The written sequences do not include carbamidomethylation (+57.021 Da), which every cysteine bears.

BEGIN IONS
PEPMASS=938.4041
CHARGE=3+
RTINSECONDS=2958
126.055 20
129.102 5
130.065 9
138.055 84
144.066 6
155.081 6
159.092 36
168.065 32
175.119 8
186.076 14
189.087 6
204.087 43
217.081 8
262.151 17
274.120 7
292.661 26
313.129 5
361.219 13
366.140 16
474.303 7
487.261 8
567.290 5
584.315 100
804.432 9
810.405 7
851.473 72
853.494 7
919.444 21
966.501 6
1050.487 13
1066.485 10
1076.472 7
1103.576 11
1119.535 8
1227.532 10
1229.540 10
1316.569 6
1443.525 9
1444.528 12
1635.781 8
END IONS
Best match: WSGSTPICSHDTGDNCADPGIPPGASR selected as M+1 - about even; alternatively WSGSTPICSHDTGDN(deam)CADPGIPPGASR - less likely
From protein: C3/C5 convertase (LOC127363596, A0A8C4EH92) | Protein's organism: Dicentrarchus labrax | Precursor neutral mass: 2812.190 Da (M+1 peak)
Annotated peaks, assuming the first: y1 = 175.119, y2 = 262.151, y5 = 487.261, y6 = 584.315, y6(2+) = 292.661, y9 = 851.473, y10 = 966.501, b2 = 274.120, y6-NH3 = 567.290, b3-H2O = 313.129, internal PG = 155.081, internal ST = 189.087, internal DT = 217.081, W immonium = 159.092

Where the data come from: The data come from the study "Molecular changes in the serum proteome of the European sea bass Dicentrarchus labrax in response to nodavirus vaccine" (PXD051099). The sample was prepared from Dicentrarchus labrax. Protease used: trypsin. MS/MS acquired on Orbitrap Exploris 480.